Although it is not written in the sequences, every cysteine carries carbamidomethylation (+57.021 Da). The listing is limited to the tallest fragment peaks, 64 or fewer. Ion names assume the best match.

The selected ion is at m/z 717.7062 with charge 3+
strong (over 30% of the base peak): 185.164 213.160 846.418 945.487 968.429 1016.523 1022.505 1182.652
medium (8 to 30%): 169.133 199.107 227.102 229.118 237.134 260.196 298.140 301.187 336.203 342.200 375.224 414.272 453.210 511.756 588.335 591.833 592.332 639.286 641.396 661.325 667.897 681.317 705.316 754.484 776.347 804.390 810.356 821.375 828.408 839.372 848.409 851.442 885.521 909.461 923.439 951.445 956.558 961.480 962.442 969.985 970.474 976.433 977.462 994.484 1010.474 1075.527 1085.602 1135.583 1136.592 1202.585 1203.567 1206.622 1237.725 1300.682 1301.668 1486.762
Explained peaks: y2 = 260.20, y3 = 375.22, y5 = 588.34, y7 = 846.42, y8 = 945.49, y9 = 1016.52, y12 = 1300.68, y13 = 1486.76, y17 2+ = 969.99, b2 = 213.16, b3 = 342.20, b7 = 851.44, b9 = 1022.51, b9 2+ = 511.76, b10 = 1135.58, b11 = 1206.62, y7-H2O = 828.41, b18-NH3 2+ = 994.48, a2 = 185.16, int(EV) = 229.12, int(EVSH) = 453.21, b10 isotope = 1136.59
Possible sequences:
1. VIEVSHWGNIAVEENVDLK | secure, 99%
Error: -1.9 ppm
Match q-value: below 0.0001
Protein's organism: Homo sapiens
Measured neutral mass: 2150.097 Da
Order taken from the database: V1-I2, V4-H6, G8-N9, N15-V16, L18-K19

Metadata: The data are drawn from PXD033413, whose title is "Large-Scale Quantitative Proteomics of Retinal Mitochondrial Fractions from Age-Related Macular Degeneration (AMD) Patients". This sample is of Homo sapiens origin. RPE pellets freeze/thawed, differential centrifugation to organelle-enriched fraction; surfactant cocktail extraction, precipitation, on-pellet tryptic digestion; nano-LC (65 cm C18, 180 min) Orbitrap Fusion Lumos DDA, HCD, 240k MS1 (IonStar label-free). Conditions of this sample: material: retinal pigment epithelium, organelle-enriched fraction; clinical group: no AMD (Minnesota Grading System stage 1). Digested with trypsin. Analysis was carried out on Orbitrap Fusion Lumos.